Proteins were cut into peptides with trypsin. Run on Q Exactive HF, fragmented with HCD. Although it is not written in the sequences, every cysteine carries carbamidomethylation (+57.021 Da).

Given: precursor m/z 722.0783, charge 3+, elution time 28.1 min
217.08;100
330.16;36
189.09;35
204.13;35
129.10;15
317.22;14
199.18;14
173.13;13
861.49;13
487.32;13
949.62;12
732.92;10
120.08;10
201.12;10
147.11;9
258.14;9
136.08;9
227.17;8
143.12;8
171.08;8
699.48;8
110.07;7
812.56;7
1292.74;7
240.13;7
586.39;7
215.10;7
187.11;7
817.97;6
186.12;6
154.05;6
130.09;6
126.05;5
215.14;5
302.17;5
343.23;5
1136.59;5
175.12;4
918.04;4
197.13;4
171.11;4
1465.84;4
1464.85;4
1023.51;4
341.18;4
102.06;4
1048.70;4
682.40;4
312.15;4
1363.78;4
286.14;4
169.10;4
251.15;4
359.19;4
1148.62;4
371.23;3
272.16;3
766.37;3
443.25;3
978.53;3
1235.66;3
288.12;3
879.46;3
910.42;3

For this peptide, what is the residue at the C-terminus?
K (lysine).

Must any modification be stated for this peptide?
No reportable modification.

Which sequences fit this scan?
{"SEILSGITADEVHLLVGLIGK": 0.99}

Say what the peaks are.
217.08 is b2; 330.16 is b3; 189.09 is a2; 204.13 is y2; 129.10 is y1-H2O; 317.22 is y3; 199.18 is int IL-CO; 173.13 is int LS-CO; 861.49 is y17²⁺; 487.32 is y5; 949.62 is y9; 732.92 is y14²⁺; 201.12 is int LS; 147.11 is y1; 258.14 is int LSG; 227.17 is int IL; 143.12 is int GI-CO; 699.48 is y7; 110.07 is imm. H; 812.56 is y8; 1292.74 is y12; 240.13 is int LSG-H2O; 586.39 is y6; 187.11 is y2-NH3; 817.97 is y16²⁺; 186.12 is y2-H2O; 130.09 is y1-NH3; 215.14 is int IT; 302.17 is a3; 918.04 is y18²⁺; 197.13 is int IT-H2O; 171.11 is int GI; 1465.84 is y14 isotope; 1464.85 is y14; 102.06 is imm. E; 682.40 is y13²⁺; 312.15 is b3-H2O; 1363.78 is y13; 251.15 is int HL; 359.19 is int SGIT; 371.23 is int ILSG; 272.16 is int GIT; 443.25 is b4; 288.12 is int TAD

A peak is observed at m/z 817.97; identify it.
The ion at m/z 817.97 is y16²⁺, corresponding to the last 16 residues (GITADEVHLLVGLIGK), charge 2+.

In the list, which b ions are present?
b2, b3 and b4.